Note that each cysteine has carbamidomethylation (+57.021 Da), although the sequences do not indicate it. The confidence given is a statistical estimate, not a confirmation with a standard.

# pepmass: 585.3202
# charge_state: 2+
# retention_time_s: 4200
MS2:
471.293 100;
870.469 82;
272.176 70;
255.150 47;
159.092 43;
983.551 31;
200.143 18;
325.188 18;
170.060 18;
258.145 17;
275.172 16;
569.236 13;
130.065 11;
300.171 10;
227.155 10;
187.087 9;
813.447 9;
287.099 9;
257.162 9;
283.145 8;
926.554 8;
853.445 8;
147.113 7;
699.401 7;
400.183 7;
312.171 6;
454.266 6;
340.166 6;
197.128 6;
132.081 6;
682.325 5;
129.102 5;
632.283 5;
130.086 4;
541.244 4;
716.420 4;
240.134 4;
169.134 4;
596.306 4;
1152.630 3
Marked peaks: 147.113 [y1], 275.172 [y2], 471.293 [y4], 699.401 [y6], 813.447 [y7], 870.469 [y8], 983.551 [y9], 300.171 [b2], 129.102 [y1-H2O], 130.086 [y1-NH3], 257.162 [y2-H2O], 258.145 [y2-NH3], 454.266 [y4-NH3], 853.445 [y8-NH3], 569.236 [b5-NH3], 682.325 [b6-NH3], 272.176 [a2], 169.134 [int. PV-CO], 197.128 [int. PV], 287.099 [int. GND], 325.188 [int. PVQ], 400.183 [int. LGND], 159.092 [imm. W]
Rank 1: WLGNDLPVQK [99%]
Mods: none; Molecular formula: C54H84N14O15; Precursor error: +1.5 ppm; Bond coverage: 7 of 9; Protein match: Glycoside hydrolase family 38 central domain-containing protein (g.41821, A0A1B6ERN5); Order not shown by the fragments: D5-L6, P7-V8

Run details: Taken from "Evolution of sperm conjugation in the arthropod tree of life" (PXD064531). Conditions of this sample: organism: Cuerna striata; material: spermatostyles (pooled from several males); extract: SDS-PAGE gel slice, in-gel tryptic digest; fraction: gel slice 2. The proteins were cleaved with trypsin. Instrument for these spectra: Orbitrap Fusion Lumos.